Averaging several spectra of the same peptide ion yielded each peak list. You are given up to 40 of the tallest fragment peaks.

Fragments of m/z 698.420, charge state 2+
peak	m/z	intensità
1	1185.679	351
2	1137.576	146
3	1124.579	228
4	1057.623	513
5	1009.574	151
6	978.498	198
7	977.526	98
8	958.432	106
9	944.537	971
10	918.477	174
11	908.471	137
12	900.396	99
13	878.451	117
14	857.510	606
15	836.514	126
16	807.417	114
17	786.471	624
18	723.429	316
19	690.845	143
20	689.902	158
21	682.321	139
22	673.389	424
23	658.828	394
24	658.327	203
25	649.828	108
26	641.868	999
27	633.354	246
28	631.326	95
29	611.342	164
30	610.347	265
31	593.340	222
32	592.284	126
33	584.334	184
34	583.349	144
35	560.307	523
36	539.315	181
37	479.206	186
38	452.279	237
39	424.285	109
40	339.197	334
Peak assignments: y5 560.307; y6 +I 673.389; y7 +L 786.471; y8 +A 857.510; y9 +S 944.537; y10 +L 1057.623; y11 +Q 1185.679; y11++ 593.340; y12++ +P 641.868; b3 +LPQ 339.197; b4 +L 452.279; b5 +S 539.315; b6 +A 610.347; b7 +L 723.429; b8 +I 836.514; y11-H2O++ 584.334; y12-NH3++ 633.354; a4 424.285; parent-NH3++ 689.902; b6 13C 611.342
Interpretation: LPQLSALIIQSGR [0.99]
Modified residues: none
Molecular formula: C62H110N18O18

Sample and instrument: Species sampled: Zea mays. Fragmentation by CID.